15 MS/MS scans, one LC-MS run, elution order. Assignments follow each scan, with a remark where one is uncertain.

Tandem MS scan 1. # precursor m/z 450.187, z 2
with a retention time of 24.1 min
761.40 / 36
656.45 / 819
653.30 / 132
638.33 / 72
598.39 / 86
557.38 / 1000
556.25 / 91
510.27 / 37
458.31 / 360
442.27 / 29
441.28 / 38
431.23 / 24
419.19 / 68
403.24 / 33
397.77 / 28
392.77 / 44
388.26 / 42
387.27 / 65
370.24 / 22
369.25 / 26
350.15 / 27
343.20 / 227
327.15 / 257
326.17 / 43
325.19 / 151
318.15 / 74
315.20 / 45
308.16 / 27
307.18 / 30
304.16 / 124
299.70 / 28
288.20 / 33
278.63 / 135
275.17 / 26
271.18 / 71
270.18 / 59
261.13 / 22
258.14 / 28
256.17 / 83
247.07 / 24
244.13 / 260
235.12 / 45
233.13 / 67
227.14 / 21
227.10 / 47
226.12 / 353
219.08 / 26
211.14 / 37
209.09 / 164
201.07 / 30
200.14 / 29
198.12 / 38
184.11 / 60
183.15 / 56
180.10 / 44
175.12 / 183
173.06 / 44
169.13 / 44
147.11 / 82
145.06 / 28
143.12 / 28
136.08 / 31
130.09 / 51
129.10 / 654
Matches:
* MDPHDER, probability 0.95
Backbone bonds with an ion: 5 of 6
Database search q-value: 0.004
Source protein: Fumarate reductase iron-sulfur subunit (frdB, A0AA86ALI7)
Protein's organism: Sulfurospirillum multivorans
Observed mass: 898.359 Da
Peptide ends: one end was not made by the enzyme
Assignments: 175.12 y1, 219.08 a2, 247.07 b2, 278.63 y4++, 304.16 y2, 318.15 y5-H2O++, 327.15 y5++, 419.19 y3, 556.25 y4, 653.30 y5

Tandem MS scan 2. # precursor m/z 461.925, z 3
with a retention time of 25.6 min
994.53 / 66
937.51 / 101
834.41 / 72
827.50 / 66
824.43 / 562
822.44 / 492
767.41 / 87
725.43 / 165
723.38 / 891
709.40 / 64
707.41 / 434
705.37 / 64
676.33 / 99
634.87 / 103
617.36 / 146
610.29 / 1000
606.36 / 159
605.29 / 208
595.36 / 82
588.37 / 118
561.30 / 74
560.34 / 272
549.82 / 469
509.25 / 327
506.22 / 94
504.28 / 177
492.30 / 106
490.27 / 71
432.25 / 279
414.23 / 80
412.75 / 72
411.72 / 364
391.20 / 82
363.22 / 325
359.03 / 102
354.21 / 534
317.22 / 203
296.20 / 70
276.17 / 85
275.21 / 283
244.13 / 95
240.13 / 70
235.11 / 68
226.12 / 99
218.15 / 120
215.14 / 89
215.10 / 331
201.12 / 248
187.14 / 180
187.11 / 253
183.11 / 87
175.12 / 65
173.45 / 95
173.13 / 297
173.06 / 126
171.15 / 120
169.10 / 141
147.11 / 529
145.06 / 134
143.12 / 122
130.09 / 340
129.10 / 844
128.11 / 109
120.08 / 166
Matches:
* DGLDRPILNDKK, probability 0.99
Backbone bonds with an ion: 10 of 11
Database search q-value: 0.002
Source protein: Aldehyde oxidoreductase (SMUL_2101, A0AA86AMD8)
Protein's organism: Sulfurospirillum multivorans
Observed mass: 1382.753 Da
Peptide ends: one end was not made by the enzyme
Assignments: 129.10 y1-H2O, 130.09 y1-NH3, 145.06 a2, 147.11 y1, 173.06 b2, 187.11 y3-NH3++, 244.13 y4-NH3++, 275.21 y2, 492.30 y8++, 504.28 y4, 549.82 y9++, 606.36 y10++, 617.36 y5, 634.87 y11++, 767.41 b7, 827.50 y7, 994.53 b9

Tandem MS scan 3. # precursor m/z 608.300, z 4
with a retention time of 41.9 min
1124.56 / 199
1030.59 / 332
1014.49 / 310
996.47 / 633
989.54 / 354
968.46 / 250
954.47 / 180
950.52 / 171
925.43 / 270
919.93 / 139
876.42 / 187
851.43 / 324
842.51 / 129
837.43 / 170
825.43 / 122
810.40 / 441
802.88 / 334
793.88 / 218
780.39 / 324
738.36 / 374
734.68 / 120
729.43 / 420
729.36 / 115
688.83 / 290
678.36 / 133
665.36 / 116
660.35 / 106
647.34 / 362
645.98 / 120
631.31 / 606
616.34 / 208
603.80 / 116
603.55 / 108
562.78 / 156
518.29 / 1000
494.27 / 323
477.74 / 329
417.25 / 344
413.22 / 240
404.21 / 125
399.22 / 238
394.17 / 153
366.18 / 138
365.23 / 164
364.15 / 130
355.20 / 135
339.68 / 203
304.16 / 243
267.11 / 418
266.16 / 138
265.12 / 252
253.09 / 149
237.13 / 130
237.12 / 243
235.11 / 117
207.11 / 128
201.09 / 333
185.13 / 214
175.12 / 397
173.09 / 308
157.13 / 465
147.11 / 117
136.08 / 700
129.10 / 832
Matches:
* KVHEPSFEVDHKADYETLER at M+1, probability 0.99
Backbone bonds with an ion: 18 of 19
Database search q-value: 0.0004
Source protein: Methyl-accepting chemotaxis protein (SMUL_0810, A0AA86DXJ5)
Protein's organism: Sulfurospirillum multivorans
Observed mass: 2429.171 Da (M+1 peak)
Assignments: 136.08 imm. Y, 175.12 y1, 207.11 SF-CO internal, 235.11 SF internal, 237.13 VH internal, 253.09 DH internal, 266.16 HK internal, 267.11 HE internal, 304.16 y2, 339.68 b6++, 364.15 SFE internal, 365.23 b3, 366.18 VHE internal, 404.21 b7-H2O++, 413.22 b7++, 417.25 y3, 477.74 b8++, 494.27 b4, 518.29 y4, 562.78 y9++, 603.55 precursor-H2O++++, 603.80 precursor-NH3++++, 631.31 y10++, 645.98 y16+++, 647.34 y5, 660.35 b6-H2O, 678.36 b6, 688.83 y11++, 729.36 y12-H2O++, 734.68 y18+++, 738.36 y12++, 793.88 y13-H2O++, 802.88 y13++, 810.40 y6, 825.43 b7, 876.42 y14++, 919.93 y15++, 925.43 y7, 954.47 b8, 968.46 y16++, 996.47 y8, 1124.56 y9

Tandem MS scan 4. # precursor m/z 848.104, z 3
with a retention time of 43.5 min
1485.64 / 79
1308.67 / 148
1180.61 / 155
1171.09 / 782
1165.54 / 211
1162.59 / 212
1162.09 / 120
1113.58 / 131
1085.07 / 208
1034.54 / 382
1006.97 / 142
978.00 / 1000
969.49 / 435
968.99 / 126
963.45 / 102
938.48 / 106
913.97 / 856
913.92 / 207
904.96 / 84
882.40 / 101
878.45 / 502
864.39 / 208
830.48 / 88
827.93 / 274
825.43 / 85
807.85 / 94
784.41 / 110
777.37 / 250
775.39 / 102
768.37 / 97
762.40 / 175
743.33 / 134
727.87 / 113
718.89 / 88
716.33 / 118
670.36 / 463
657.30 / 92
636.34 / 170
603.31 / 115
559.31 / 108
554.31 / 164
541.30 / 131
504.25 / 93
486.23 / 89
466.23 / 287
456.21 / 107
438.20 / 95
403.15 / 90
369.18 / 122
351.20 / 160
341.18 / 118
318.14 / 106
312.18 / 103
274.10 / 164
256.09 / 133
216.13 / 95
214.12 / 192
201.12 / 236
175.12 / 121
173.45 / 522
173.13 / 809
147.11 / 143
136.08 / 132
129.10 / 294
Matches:
* SLN(deam)GTIQATSIDTGIKDRDEHLR at M+1, probability 0.90
Backbone bonds with an ion: 14 of 22
Source protein: YceI family protein (SMUL_2912, A0AA86DZ99)
Protein's organism: Sulfurospirillum multivorans
Observed mass: 2541.290 Da (M+1 peak)
Assignments: 173.13 a2, 175.12 y1, 201.12 b2, 256.09 N(deam)GT-H2O internal, 274.10 N(deam)GT internal, 456.21 b5-H2O, 554.31 y4, 670.36 y11++, 727.87 y12++, 784.41 y13++, 825.43 y6, 827.93 y14++, 878.45 y15++, 904.96 y16-H2O++, 913.97 y16++, 968.99 y17-H2O++, 969.49 y17-NH3++, 978.00 y17++, 1034.54 y18++, 1085.07 y19++, 1113.58 y20++, 1162.09 y21-H2O++, 1162.59 y21-NH3++, 1171.09 y21++

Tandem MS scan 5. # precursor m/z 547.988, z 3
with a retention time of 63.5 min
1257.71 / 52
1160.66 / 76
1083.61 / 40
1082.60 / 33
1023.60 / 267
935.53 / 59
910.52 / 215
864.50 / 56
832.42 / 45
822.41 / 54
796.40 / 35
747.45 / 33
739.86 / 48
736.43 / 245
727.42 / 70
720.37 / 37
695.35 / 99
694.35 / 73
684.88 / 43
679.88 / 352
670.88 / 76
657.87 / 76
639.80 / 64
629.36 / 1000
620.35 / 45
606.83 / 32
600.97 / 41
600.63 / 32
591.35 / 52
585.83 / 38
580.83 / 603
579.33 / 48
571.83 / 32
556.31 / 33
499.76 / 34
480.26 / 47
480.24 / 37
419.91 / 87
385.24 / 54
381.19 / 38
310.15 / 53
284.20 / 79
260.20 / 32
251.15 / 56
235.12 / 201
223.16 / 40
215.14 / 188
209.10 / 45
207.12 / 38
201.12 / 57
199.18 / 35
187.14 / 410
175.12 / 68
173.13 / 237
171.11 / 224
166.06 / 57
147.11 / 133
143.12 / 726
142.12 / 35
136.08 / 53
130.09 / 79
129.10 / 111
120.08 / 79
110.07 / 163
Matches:
* GLITPHLYRPFSIK, probability 0.99
Backbone bonds with an ion: 10 of 13
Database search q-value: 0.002
Observed mass: 1640.942 Da
Peptide ends: one end was not made by the enzyme
Assignments: 110.07 imm. H, 120.08 imm. F, 129.10 y1-H2O, 130.09 y1-NH3, 136.08 imm. Y, 143.12 a2, 147.11 y1, 171.11 b2, 173.13 SI-CO internal, 187.14 IT-CO internal, 201.12 SI internal, 207.12 PH-CO internal, 215.14 IT internal, 223.16 HL-CO internal, 235.12 PH internal, 251.15 HL internal, 260.20 y2, 284.20 b3, 385.24 b4, 571.83 y9-H2O++, 580.83 y9++, 591.35 y5, 620.35 y10-H2O++, 629.36 y10++, 670.88 y11-H2O++, 679.88 y11++, 727.42 y12-H2O++, 736.43 y12++, 747.45 y6, 910.52 y7, 1023.60 y8, 1160.66 y9, 1257.71 y10

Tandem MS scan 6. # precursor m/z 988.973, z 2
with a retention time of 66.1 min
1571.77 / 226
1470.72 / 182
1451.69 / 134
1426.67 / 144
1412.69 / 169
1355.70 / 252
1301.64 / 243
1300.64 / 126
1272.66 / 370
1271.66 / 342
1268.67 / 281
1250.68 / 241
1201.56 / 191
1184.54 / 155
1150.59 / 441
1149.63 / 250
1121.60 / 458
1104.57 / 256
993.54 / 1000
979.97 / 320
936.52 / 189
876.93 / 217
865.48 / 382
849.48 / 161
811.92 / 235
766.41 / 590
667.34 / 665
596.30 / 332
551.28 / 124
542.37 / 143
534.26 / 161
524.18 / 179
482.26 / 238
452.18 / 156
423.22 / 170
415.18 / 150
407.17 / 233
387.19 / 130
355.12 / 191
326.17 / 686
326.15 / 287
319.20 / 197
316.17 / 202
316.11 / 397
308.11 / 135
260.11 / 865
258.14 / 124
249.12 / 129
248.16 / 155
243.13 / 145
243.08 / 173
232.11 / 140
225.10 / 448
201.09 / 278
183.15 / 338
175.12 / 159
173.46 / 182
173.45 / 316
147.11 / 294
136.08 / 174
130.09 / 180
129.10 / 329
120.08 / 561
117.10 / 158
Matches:
* SHTLSHLDEYLEQFEK at M+1, probability 0.30
* something else, probability 0.70
Observed mass: 1975.931 Da (M+1 peak)
Assignments: 120.08 imm. F, 129.10 y1-H2O, 130.09 y1-NH3, 136.08 imm. Y, 147.11 y1, 225.10 b2, 258.14 y2-H2O, 326.15 b3, 423.22 y3, 534.26 y4-NH3, 551.28 y4, 979.97 precursor-NH3++

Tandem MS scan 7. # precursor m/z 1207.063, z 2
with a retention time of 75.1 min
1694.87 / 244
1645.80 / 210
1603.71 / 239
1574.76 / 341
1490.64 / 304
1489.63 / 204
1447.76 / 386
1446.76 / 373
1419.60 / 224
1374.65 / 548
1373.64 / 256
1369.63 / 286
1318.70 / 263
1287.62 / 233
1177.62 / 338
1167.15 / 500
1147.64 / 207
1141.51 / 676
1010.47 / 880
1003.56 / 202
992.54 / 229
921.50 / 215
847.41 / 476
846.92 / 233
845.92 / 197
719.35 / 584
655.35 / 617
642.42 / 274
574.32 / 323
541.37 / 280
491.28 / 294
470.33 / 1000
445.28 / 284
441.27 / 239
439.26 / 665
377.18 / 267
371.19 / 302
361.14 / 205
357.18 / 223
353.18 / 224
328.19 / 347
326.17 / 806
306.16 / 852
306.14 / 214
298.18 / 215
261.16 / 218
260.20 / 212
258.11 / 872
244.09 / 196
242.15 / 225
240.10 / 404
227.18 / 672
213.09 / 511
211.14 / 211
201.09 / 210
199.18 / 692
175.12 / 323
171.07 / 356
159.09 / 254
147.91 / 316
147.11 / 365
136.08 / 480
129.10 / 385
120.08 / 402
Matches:
* TSGDLYMASLSSTTDIYDSLGSK at M+1, probability 0.55
* something else, probability 0.45
Observed mass: 2412.111 Da (M+1 peak)
Assignments: 129.10 y1-H2O, 136.08 imm. Y, 147.11 y1, 361.14 b4, 491.28 y5, 1373.64 y13, 1374.65 y13 M+1

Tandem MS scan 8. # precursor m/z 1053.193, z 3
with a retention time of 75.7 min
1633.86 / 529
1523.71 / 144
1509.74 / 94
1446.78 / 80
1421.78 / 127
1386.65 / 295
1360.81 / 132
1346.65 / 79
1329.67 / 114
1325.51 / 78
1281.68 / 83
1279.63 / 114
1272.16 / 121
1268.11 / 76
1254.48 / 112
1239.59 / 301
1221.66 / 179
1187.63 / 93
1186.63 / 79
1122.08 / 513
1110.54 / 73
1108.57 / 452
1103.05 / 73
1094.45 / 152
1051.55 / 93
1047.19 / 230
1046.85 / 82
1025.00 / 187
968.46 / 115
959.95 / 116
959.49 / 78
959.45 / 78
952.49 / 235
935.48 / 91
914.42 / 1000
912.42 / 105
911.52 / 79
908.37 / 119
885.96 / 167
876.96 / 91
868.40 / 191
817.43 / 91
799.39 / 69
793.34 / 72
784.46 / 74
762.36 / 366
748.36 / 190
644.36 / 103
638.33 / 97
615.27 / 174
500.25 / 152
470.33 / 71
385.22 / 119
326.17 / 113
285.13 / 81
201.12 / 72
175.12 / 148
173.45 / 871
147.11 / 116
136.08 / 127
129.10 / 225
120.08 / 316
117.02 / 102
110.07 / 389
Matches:
* RLDDDALDPVEFHPDSLIGVSNITQAYR at M+1, probability 0.99
Backbone bonds with an ion: 16 of 27
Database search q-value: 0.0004
Source protein: ATP-grasp family protein (SMUL_1011, A0AA86AME5)
Protein's organism: Sulfurospirillum multivorans
Observed mass: 3156.557 Da (M+1 peak)
Assignments: 110.07 imm. H, 120.08 imm. F, 136.08 imm. Y, 175.12 y1, 201.12 SL internal, 285.13 FH internal, 326.17 LDP internal, 385.22 b3, 500.25 b4, 615.27 b5, 638.33 y5, 762.36 b13++, 799.39 b7, 817.43 y15++, 868.40 b15++, 876.96 y16-H2O++, 885.96 y16++, 914.42 b8, 952.49 y8, 959.45 b17-H2O++, 959.49 y17++, 959.95 b17-NH3++, 968.46 b17++, 1025.00 b18++, 1046.85 precursor-H2O+++, 1047.19 precursor-NH3+++, 1051.55 y9, 1103.05 b20++, 1108.57 y10, 1110.54 b10, 1122.08 y20++, 1221.66 y11, 1239.59 b11, 1386.65 b12, 1421.78 y13, 1523.71 b13, 1633.86 y15

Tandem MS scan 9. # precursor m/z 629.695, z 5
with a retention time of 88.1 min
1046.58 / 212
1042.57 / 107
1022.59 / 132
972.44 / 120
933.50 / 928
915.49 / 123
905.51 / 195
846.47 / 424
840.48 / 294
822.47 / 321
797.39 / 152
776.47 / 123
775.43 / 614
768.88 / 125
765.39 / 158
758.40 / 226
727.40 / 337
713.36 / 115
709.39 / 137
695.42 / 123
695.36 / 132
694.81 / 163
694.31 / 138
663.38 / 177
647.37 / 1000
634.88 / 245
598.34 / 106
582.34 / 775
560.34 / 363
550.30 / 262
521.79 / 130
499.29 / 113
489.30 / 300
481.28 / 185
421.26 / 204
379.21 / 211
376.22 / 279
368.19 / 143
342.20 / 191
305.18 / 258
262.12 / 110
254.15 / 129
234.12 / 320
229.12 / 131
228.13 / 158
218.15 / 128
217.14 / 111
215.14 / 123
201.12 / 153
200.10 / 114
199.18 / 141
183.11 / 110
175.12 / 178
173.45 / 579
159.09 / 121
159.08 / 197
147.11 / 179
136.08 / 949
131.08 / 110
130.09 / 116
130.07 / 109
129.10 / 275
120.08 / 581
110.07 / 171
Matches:
* NFTDDKHTIADEYGM(ox)EFAHEILEFVR at M+1, probability 0.90
Backbone bonds with an ion: 12 of 25
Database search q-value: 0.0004
Source protein: Ribonucleotide reductase of class III (Anaerobic), large subunit (nrdD, A0AA86AIQ1)
Protein's organism: Sulfurospirillum multivorans
Observed mass: 3143.439 Da (M+1 peak)
Assignments: 110.07 imm. H, 120.08 imm. F, 136.08 imm. Y, 175.12 y1, 234.12 a2, 262.12 b2, 421.26 y3, 521.79 y8++, 550.30 y4, 663.38 y5, 694.31 b12++, 694.81 b12++ M+1, 695.36 y11++, 765.39 y13-CH4SO++, 768.88 y12++, 776.47 y6, 797.39 y13++, 905.51 y7, 1042.57 y8

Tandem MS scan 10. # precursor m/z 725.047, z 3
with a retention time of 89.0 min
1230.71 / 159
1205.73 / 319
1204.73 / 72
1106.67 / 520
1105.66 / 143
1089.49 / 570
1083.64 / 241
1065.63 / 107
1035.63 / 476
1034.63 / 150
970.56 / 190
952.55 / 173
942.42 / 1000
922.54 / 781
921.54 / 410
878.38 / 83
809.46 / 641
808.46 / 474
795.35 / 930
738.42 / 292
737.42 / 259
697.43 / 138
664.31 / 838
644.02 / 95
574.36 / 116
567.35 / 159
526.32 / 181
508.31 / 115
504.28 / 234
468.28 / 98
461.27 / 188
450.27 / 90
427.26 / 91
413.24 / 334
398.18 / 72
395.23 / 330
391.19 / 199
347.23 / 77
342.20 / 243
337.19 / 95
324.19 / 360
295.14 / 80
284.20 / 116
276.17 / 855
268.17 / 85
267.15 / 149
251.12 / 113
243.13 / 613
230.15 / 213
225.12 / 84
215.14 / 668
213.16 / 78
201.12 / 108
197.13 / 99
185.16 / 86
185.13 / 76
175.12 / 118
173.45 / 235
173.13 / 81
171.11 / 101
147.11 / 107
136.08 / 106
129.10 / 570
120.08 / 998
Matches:
* TKPGISIVSSLFFMC(cam)LDTR at M+1, probability 0.99
Backbone bonds with an ion: 11 of 18
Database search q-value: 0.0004
Source protein: Phosphate acetyltransferase (pta, A0AA86DY27)
Protein's organism: Sulfurospirillum multivorans
Observed mass: 2172.119 Da (M+1 peak)
Assignments: 120.08 imm. F, 175.12 y1, 230.15 b2, 268.17 PGI internal, 276.17 y2, 391.19 y3, 398.18 y6++, 468.28 PGISI internal, 504.28 y4, 567.35 PGISIV internal, 664.31 y5, 697.43 b7, 795.35 y6, 942.42 y7, 952.55 b10-H2O, 970.56 b10, 1065.63 b11-H2O, 1083.64 b11, 1089.49 y8, 1230.71 b12

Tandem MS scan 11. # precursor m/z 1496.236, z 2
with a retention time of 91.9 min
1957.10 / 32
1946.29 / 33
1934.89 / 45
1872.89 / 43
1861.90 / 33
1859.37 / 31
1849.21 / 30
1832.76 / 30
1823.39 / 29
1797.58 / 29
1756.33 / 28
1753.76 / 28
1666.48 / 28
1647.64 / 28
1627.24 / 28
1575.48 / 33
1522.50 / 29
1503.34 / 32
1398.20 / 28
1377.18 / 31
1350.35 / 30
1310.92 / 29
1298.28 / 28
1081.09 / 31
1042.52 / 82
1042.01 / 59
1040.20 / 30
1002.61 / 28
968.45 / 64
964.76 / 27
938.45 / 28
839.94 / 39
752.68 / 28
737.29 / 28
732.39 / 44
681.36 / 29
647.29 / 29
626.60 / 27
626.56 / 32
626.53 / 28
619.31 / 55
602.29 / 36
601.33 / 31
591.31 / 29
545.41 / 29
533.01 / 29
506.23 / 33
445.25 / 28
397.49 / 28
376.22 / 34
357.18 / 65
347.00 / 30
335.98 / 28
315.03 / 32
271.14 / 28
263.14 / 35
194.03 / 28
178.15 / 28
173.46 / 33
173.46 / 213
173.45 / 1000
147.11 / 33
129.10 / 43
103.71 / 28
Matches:
* VYLNEINPIPGSM(ox)ANYLFDDFDSVIK at M+1, probability 0.55
* VYLNEINPIP(ox)GSMANYLFDDFDSVIK at M+1, probability 0.35
The doubt is over which residue is modified.
Source protein: D-alanine--D-alanine ligase (ddl, A0AA86DY36)
Protein's organism: Sulfurospirillum multivorans
Observed mass: 2990.457 Da (M+1 peak)
Assignments for the leading candidate: 129.10 y1-H2O, 147.11 y1, 263.14 b2, 376.22 b3, 591.31 a5, 602.29 b5-NH3, 619.31 b5, 732.39 b6, 938.45 y8, 1934.89 y17

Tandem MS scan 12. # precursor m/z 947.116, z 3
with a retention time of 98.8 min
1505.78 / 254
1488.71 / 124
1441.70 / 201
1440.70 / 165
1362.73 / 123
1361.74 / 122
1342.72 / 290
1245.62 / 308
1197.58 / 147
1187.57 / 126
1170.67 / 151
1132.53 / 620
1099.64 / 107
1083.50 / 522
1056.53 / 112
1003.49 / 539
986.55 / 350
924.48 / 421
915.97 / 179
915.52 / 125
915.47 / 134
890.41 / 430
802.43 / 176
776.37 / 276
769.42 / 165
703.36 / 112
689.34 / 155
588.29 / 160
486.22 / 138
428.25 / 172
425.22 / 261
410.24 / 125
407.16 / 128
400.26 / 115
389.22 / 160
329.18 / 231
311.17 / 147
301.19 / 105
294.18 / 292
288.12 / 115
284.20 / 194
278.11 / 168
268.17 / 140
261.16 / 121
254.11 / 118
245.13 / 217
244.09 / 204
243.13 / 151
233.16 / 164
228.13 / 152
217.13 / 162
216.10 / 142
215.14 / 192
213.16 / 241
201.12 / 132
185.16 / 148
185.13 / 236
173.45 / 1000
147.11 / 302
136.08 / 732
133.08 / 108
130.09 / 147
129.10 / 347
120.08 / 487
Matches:
* GGTLVQNVSEAMYNELELNSTYMFK at M+1, probability 0.99
Backbone bonds with an ion: 17 of 24
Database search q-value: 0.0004
Source protein: Uncharacterized protein (SMUL_1065, A0AA86APJ4)
Protein's organism: Sulfurospirillum multivorans
Observed mass: 2838.326 Da (M+1 peak)
Assignments: 120.08 imm. F, 129.10 y1-H2O, 130.09 y1-NH3, 136.08 imm. Y, 147.11 y1, 185.16 LV-CO internal, 213.16 LV internal, 215.14 TL internal, 216.10 b3, 228.13 VQ internal, 243.13 EL internal, 244.09 NE internal, 278.11 YN internal, 288.12 SEA internal, 294.18 y2, 301.19 a4, 311.17 b4-H2O, 329.18 b4, 400.26 a5, 407.16 YNE internal, 410.24 b5-H2O, 425.22 y3, 428.25 b5, 486.22 NELE internal, 588.29 y4, 689.34 y5, 769.42 b8, 776.37 y6, 890.41 y7, 1003.49 y8, 1056.53 b11, 1132.53 y9, 1187.57 b12, 1245.62 y10, 1488.71 y12

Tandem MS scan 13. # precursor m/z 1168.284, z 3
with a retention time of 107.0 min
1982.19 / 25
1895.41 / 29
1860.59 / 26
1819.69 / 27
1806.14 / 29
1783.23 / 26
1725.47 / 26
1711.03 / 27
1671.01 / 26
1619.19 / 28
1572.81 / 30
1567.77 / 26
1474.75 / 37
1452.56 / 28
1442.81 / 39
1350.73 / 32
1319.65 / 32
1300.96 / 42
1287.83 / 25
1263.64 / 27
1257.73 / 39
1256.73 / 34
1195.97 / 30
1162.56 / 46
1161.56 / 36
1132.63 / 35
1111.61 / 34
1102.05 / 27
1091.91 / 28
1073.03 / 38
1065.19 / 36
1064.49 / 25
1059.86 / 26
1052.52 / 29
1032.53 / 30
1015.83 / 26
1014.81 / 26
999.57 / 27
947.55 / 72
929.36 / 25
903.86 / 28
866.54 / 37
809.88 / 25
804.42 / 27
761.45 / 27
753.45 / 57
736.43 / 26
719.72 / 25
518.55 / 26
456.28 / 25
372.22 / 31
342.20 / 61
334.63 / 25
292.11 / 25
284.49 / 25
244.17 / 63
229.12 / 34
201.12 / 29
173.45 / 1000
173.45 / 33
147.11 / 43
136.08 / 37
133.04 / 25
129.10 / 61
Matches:
* EINIGLILPMSGTLAGYGQVAYEGAELANALQPK at M+1, probability 0.60
* something else, probability 0.40
Observed mass: 3501.830 Da (M+1 peak)
Assignments: 129.10 y1-H2O, 136.08 imm. Y, 147.11 y1, 244.17 y2, 372.22 y3, 736.43 b7-NH3, 753.45 b7, 866.54 b8, 1111.61 y11, 1474.75 y14

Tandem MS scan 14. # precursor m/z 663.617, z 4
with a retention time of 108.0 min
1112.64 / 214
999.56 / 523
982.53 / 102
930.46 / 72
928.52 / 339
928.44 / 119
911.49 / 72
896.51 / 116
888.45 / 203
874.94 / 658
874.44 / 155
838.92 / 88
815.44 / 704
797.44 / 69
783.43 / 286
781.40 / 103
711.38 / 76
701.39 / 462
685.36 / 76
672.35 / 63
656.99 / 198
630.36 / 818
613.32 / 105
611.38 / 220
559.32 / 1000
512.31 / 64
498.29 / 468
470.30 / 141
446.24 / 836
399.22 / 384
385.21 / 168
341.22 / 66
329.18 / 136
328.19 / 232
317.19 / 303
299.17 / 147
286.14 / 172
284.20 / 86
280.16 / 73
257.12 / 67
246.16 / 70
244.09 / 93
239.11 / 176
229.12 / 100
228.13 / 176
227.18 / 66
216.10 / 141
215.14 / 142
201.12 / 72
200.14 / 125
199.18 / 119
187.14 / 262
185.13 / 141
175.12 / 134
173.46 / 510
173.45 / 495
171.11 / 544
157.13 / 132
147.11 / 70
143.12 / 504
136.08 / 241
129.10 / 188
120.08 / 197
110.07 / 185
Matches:
* AVLDVIGDIADQTNLLALNAAIEAAR at M+1, probability 0.98
Backbone bonds with an ion: 18 of 25
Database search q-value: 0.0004
Source protein: Methyl-accepting chemotaxis protein (SMUL_0810, A0AA86DXJ5)
Protein's organism: Sulfurospirillum multivorans
Observed mass: 2650.439 Da (M+1 peak)
Assignments: 143.12 a2, 157.13 IA-CO internal, 171.11 b2, 175.12 y1, 185.13 IA internal, 199.18 LL-CO internal, 200.14 NL-CO internal, 201.12 LD-CO internal, 216.10 TN internal, 227.18 LL internal, 228.13 NL internal, 229.12 LD internal, 244.09 DQ internal, 246.16 y2, 257.12 NAA internal, 280.16 y5++, 284.20 b3, 286.14 IGD internal, 299.17 ALN internal, 317.19 y3, 328.19 VLD internal, 329.18 TNL internal, 341.22 NLL internal, 385.21 DVIG internal, 399.22 b4, 446.24 y4, 470.30 a5, 498.29 b5, 559.32 y5, 611.38 b6, 630.36 y6, 701.39 y7, 783.43 b8, 815.44 y8, 896.51 b9, 911.49 y9-NH3, 928.52 y9, 982.53 y10-NH3, 999.56 y10, 1112.64 y11

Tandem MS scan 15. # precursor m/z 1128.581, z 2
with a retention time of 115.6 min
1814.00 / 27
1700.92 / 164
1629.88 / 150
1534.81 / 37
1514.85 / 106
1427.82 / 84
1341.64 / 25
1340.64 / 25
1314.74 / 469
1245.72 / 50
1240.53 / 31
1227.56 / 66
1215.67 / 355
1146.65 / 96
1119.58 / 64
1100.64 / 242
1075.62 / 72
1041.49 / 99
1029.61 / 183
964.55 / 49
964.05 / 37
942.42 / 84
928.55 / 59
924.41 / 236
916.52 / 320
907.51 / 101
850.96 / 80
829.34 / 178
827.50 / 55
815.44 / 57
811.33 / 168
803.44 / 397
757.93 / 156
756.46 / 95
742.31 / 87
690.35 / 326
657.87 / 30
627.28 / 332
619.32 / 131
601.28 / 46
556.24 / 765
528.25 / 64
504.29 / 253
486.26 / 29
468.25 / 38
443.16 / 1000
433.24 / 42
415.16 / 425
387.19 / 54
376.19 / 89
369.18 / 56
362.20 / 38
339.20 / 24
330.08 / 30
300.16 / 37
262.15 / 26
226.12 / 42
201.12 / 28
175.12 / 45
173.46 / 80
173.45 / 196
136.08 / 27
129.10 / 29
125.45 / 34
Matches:
* C(pyrocam)ADIIADSIVDALIIADKNSR, probability 0.70
* something else, probability 0.30
Observed mass: 2255.147 Da
Assignments: 175.12 y1, 201.12 SI internal, 262.15 y2, 300.16 ADI internal, 330.08 b3, 376.19 y3, 387.19 IADS internal, 415.16 a4, 443.16 b4, 504.29 y4, 528.25 a5, 556.24 b5, 619.32 y5, 627.28 b6, 657.87 y12++, 690.35 y6, 742.31 b7, 757.93 y14++, 803.44 y7, 811.33 b8-H2O, 815.44 y15++, 829.34 b8, 850.96 y16++, 907.51 y17++, 916.52 y8, 924.41 b9-H2O, 942.42 b9, 964.05 y18++, 964.55 y18++ M+1, 1029.61 y9, 1041.49 b10, 1100.64 y10, 1119.58 precursor-H2O++, 1215.67 y11, 1227.56 b12, 1314.74 y12, 1340.64 b13, 1341.64 b13 M+1, 1427.82 y13, 1514.85 y14, 1629.88 y15, 1700.92 y16, 1814.00 y17

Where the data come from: Organisms in this study: Sulfurospirillum multivorans and Sulfurospirillum cavolei NBRC 109482. Sample details: material: cells; extract: crude extract, short SDS gel cleanup. Proteins were digested with trypsin. The spectra come from Orbitrap Fusion, and fragmentation was by HCD.